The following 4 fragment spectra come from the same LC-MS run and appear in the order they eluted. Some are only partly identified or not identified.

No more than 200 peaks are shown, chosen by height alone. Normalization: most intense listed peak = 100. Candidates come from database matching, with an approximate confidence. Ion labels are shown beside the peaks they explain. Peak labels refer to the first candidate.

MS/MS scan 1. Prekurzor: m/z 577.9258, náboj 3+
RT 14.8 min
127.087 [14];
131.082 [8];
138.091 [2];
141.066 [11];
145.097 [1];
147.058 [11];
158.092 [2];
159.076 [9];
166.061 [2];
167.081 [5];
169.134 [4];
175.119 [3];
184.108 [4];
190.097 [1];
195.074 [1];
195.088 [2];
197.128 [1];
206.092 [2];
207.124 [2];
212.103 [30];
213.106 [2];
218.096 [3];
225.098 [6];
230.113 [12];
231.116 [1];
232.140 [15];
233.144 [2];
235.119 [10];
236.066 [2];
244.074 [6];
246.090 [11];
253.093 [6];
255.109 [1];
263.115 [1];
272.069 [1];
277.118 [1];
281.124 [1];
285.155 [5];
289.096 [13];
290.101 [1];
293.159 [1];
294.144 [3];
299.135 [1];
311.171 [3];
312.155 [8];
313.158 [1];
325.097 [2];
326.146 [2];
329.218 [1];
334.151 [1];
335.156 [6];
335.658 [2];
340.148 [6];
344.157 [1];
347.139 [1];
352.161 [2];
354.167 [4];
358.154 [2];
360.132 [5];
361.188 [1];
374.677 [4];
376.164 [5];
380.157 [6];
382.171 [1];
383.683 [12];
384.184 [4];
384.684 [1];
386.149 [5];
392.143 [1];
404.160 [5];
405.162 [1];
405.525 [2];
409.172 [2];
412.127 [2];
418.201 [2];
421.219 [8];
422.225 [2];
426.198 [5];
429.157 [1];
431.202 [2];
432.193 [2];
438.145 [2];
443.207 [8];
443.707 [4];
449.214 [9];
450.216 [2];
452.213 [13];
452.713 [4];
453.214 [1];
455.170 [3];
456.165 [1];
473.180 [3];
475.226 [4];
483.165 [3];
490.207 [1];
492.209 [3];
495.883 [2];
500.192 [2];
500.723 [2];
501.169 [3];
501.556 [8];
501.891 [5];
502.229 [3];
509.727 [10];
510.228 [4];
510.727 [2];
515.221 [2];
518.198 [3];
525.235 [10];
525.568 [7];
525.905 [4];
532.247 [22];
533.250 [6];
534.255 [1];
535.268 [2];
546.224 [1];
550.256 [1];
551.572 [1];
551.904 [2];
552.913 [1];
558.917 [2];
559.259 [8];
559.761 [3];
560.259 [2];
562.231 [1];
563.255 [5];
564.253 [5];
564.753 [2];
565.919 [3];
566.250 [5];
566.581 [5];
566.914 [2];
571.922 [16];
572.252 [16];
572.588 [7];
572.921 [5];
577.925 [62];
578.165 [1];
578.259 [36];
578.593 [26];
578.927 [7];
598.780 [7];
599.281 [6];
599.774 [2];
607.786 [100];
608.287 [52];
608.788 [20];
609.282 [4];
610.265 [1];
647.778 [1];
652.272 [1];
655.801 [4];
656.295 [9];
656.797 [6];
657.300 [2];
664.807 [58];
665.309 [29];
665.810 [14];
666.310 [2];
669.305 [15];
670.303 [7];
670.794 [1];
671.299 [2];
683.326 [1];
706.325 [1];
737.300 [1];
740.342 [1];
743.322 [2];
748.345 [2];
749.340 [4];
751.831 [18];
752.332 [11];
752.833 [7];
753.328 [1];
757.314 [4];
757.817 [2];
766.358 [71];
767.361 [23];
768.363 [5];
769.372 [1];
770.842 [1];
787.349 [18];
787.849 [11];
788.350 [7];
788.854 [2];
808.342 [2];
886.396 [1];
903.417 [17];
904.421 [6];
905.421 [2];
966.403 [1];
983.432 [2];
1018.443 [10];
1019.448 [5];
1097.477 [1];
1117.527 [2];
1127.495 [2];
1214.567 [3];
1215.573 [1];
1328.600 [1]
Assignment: none found
Measured neutral mass: 1730.756 Da

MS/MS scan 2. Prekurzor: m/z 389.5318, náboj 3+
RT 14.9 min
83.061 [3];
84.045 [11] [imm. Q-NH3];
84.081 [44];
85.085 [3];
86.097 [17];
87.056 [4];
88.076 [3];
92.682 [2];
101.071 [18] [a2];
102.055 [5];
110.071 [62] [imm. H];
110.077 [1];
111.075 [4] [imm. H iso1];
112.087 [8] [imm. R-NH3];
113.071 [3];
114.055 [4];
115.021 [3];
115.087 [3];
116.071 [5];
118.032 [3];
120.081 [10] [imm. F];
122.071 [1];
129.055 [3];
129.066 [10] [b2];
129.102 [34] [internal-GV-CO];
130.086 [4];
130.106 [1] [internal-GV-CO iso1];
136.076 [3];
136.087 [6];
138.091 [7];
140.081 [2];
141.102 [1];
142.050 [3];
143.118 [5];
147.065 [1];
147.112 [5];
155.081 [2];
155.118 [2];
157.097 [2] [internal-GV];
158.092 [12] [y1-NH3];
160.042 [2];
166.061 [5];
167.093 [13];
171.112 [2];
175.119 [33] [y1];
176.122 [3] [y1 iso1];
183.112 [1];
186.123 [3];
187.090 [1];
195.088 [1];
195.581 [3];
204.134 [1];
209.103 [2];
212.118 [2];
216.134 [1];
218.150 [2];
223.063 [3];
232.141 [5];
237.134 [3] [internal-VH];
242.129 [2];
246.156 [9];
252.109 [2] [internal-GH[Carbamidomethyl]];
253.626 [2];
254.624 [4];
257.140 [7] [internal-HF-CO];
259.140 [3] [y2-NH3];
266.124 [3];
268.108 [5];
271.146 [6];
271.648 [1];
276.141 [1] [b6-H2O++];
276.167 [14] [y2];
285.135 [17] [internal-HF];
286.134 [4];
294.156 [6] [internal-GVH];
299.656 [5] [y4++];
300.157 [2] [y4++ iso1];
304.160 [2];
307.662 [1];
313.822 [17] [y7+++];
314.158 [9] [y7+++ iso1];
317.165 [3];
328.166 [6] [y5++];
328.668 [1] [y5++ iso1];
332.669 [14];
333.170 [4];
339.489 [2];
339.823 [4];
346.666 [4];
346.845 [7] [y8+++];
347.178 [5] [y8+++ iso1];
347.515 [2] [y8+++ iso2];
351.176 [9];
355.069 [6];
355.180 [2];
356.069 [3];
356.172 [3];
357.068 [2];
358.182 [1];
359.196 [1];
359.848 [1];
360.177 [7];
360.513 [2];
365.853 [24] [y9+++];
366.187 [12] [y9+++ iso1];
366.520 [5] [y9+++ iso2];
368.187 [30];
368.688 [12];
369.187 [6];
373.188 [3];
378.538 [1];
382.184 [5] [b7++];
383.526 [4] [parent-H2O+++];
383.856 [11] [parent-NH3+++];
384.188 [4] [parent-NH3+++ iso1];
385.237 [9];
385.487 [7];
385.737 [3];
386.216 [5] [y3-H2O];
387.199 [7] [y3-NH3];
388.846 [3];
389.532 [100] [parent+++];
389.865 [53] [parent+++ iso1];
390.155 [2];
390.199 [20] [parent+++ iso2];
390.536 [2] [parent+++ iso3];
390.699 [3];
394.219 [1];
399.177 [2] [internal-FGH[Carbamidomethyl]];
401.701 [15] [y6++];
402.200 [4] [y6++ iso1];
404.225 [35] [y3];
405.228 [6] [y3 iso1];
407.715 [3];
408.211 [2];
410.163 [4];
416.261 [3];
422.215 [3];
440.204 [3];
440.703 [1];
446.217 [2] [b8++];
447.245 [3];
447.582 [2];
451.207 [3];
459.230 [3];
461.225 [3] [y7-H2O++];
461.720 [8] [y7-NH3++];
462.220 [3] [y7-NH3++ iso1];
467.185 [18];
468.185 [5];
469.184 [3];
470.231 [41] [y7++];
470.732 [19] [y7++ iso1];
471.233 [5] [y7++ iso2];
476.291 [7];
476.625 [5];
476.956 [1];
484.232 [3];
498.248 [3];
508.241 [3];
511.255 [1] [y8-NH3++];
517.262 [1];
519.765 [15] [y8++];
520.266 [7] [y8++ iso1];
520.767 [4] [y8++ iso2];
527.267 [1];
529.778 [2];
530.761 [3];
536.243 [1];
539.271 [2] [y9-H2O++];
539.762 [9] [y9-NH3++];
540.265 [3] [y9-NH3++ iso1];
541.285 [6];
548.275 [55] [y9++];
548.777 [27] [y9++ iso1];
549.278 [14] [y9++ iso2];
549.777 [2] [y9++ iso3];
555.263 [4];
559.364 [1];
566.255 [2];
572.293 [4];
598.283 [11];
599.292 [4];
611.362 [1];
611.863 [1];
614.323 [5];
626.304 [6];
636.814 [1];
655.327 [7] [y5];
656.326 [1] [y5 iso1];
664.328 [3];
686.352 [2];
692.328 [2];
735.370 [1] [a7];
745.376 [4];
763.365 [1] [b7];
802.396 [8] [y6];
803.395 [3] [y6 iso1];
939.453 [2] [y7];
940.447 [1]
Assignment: AGVHFGH[Carbamidomethyl]QTR - 30%; or AGVH[Carbamidomethyl]FGHQTR - 20%
The doubt is over which residue is modified.
Measured neutral mass: 1165.574 Da

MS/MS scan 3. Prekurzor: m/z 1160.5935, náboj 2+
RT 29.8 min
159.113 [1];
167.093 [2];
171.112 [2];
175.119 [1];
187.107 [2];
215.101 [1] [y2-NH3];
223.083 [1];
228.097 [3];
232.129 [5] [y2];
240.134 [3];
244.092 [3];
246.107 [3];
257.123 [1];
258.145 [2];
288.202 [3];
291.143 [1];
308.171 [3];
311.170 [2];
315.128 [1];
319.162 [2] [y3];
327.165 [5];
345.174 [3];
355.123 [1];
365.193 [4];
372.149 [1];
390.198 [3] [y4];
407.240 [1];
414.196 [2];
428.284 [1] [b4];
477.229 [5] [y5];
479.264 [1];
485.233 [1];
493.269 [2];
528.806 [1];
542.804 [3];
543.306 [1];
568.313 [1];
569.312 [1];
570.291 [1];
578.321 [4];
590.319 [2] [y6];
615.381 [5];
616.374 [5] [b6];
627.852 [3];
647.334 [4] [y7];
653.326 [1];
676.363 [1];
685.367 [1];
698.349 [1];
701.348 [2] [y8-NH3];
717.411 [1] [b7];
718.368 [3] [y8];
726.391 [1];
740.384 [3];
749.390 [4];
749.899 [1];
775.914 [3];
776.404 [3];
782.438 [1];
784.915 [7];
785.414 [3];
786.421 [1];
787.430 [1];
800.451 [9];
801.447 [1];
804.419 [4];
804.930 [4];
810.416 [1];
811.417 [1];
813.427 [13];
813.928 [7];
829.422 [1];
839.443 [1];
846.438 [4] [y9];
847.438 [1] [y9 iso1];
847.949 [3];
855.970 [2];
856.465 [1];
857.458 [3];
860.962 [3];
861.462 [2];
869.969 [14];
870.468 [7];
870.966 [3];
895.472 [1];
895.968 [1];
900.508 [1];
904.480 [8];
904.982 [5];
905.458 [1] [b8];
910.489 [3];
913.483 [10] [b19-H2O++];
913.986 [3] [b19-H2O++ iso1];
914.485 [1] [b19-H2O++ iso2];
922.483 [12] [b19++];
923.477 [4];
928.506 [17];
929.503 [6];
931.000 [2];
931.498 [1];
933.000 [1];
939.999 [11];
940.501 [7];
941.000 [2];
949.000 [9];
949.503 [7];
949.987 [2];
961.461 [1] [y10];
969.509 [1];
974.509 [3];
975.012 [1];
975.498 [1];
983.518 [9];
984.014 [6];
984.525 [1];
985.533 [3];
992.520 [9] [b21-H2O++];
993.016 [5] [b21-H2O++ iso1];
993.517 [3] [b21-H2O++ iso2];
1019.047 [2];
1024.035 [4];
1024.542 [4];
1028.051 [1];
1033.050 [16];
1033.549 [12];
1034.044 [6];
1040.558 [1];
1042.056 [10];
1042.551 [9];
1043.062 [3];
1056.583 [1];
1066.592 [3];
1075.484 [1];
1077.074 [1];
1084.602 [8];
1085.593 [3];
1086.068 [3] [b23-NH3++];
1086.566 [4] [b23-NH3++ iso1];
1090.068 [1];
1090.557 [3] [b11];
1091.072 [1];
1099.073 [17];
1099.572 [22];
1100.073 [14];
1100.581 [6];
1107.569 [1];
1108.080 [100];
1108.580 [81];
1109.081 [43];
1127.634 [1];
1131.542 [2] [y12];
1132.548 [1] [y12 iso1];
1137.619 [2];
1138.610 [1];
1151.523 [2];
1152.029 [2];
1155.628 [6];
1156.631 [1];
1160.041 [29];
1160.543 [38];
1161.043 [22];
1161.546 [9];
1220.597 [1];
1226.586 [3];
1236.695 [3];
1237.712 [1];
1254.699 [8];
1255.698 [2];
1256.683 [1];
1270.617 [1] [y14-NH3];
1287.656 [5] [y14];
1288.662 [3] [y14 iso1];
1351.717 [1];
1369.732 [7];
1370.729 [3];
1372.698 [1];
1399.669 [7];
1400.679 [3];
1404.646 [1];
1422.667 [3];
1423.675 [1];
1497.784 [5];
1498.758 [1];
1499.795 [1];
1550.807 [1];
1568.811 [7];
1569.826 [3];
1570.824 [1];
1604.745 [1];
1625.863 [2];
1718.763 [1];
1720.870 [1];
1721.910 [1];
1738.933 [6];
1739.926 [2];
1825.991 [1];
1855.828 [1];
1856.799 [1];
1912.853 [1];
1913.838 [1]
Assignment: KVSISTTM[Carbamidomethyl]GAGVAVDQAGLSASVN - 65%; or [Carbamidomethyl]-KVSISTTMGAGVAVDQAGLSASVN - 5%
The doubt is over which residue is modified.
Measured neutral mass: 2319.172 Da

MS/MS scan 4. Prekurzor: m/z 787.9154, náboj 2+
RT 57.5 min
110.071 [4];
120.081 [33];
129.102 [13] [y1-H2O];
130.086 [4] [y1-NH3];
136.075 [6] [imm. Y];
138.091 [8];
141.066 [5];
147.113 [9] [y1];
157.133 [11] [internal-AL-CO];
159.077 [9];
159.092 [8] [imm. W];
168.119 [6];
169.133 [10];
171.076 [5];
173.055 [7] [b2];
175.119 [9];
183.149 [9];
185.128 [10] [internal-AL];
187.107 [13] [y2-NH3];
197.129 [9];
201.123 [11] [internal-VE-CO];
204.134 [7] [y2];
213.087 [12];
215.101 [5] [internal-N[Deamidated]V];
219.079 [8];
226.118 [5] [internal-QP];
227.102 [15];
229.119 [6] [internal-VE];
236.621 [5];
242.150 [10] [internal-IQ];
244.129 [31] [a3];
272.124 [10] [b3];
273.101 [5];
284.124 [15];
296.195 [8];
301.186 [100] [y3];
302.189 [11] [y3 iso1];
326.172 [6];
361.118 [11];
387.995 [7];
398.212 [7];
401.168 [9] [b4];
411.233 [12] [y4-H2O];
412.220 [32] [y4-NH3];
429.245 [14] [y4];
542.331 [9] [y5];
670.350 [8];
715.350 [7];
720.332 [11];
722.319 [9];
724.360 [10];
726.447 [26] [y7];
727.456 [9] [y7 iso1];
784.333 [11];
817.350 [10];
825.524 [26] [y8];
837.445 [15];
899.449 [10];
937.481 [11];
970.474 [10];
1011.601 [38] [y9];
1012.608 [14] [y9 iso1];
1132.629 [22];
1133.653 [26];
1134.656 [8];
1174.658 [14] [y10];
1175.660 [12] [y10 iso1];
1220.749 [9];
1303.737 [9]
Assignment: GN[Deamidated]VEYWVALIQPGK - 98%
Modified residues: deamidation on N2 | Formula: C74H111N17O21 | Matched intensity: 56% | Measured neutral mass: 1573.816 Da | Order not shown by the fragments: G1-N2, A8-L9

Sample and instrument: Digest: trypsin. Fragmentation mode: HCD.